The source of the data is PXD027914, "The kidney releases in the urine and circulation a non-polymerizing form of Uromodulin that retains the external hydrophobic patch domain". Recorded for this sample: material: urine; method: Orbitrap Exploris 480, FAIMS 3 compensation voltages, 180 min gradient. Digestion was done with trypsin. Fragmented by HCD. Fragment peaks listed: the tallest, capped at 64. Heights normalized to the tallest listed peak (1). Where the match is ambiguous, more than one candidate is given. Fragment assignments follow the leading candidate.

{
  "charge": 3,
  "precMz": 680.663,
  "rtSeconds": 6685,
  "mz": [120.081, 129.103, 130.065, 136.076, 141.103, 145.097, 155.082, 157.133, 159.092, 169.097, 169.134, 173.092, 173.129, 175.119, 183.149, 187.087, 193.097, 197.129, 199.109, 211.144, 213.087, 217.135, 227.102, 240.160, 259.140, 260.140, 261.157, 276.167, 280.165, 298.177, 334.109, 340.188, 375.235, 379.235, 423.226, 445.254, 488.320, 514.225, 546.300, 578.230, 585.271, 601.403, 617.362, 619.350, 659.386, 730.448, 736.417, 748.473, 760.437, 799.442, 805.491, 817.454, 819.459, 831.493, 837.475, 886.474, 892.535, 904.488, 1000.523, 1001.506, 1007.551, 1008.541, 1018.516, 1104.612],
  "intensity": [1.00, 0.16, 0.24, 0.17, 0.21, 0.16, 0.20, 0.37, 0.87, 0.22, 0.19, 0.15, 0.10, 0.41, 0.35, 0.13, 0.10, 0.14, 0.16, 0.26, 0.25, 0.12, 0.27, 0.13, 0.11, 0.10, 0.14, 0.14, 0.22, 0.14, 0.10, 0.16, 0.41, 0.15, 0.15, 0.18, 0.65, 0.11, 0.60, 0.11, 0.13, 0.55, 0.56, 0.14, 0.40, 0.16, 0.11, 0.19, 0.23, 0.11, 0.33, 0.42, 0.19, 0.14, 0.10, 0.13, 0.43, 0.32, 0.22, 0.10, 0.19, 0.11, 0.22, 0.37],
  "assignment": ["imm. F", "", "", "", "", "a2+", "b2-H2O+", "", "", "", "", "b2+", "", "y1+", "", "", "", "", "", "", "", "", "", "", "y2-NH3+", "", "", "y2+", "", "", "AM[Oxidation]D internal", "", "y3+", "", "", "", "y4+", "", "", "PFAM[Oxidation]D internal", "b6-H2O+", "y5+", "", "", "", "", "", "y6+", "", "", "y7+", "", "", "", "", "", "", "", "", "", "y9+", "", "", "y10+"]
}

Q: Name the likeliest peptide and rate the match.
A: ATEGPFAM[Oxidation]DPDSGFLLVTR, 99%

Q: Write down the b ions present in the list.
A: b2.

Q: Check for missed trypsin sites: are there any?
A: None present.

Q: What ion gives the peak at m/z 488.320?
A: Assignment for m/z 488.320: y4+, i.e. the last 4 residues (LVTR), charge 1+.

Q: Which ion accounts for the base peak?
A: m/z 120.081 is identified as imm. F, representing the immonium ion of phenylalanine.